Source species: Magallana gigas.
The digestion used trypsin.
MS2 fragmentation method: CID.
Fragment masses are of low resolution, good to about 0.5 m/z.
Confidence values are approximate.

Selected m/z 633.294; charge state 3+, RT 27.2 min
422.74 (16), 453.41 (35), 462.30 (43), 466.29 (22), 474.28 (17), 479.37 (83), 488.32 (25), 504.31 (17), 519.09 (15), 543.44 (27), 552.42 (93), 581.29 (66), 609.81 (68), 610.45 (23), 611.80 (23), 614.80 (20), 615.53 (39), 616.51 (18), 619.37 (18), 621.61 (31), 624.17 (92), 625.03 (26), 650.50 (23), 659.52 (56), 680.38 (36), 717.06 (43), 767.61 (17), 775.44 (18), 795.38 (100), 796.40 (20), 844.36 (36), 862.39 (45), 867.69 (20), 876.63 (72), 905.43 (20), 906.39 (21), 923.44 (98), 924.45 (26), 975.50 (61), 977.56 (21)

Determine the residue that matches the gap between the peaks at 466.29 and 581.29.
A residue mass of 115.03, that of aspartate (D), matches the observed gap of 115.00.

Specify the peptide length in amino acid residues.
It contains 17 residues.

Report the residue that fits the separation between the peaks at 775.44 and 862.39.
The gap is 86.95, which matches serine (S), residue mass 87.03.

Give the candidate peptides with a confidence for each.
- M[Oxidation]VERGDASIQDVDTAM[Oxidation]K 99%

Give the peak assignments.
b8-H2O^2: 422.74
y8^2: 462.30
y4: 466.29
b9^2: 488.32
a4: 504.31
y9^2: 519.09
b10-H2O^2: 543.44
b10^2: 552.42
y5: 581.29
b11^2: 609.81
b12-H2O^2: 650.50
b12^2: 659.52
y6: 680.38
b13^2: 717.06
b14^2: 767.61
b7: 775.44
y7: 795.38
y7 13C: 796.40
b8: 862.39
b16^2: 876.63
y8-H2O: 905.43
y8-NH3: 906.39
y8: 923.44
y8 13C: 924.45
b9: 975.50

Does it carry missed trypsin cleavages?
Total missed: 1 (after R4).

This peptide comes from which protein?
Hydroxyacyl-coenzyme A dehydrogenase, mitochondrial (CGI_10007699, K1PLM3), residues 227 to 243; number of other genes with the same peptide: 2.

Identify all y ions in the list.
y4, y5, y6, y7, y8 and y9.

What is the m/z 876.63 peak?
m/z 876.63 is labelled b16^2, which refers to the first 16 residues (MVERGDASIQDVDTAM), charge 2+.